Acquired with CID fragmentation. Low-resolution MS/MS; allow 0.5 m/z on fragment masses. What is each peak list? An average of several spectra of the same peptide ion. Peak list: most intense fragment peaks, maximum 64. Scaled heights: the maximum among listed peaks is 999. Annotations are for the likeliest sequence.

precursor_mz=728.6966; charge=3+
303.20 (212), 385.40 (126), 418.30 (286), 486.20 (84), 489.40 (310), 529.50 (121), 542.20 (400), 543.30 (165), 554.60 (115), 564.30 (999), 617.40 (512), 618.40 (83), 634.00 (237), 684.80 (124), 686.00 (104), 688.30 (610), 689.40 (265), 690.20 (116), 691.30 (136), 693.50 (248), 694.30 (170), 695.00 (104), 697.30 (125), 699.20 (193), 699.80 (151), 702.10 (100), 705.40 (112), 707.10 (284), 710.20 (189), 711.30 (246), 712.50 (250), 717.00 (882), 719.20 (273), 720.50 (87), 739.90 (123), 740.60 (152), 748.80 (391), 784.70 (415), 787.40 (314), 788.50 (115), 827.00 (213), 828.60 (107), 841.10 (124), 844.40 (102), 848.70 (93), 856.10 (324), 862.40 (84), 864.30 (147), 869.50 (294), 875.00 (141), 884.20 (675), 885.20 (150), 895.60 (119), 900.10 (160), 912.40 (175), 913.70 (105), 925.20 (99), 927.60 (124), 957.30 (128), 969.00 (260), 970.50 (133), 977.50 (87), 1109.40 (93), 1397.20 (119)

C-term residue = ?
It is arginine (R).

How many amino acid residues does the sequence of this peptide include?
Residues: 20.

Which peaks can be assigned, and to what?
* 303.20 = y2 +QR
* 418.30 = y3 +D
* 489.40 = y4 +A
* 617.40 = y5 +Q
* 688.30 = y6 +A
* 787.40 = y7 +V
* 912.40 = b8
* 699.80 = b13++
* 748.80 = b14++ +V
* 784.70 = b15++ +A
* 848.70 = b16++ +Q
* 884.20 = b17++ +A
* 634.00 = b12-H2O++
* 739.90 = b14-H2O++
* 875.00 = b17-H2O++
* 618.40 = y5 isotope
* 689.40 = y6 isotope
* 788.50 = y7 isotope

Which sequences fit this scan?
1. EGFM[Oxidation]VNFATLTGIVAQADQR	near certain

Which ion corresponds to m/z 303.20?
Ion y2 is the peak at m/z 303.20: the last 2 residues (QR), charge 1+.

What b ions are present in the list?
b8, b13, b14, b15, b16 and b17.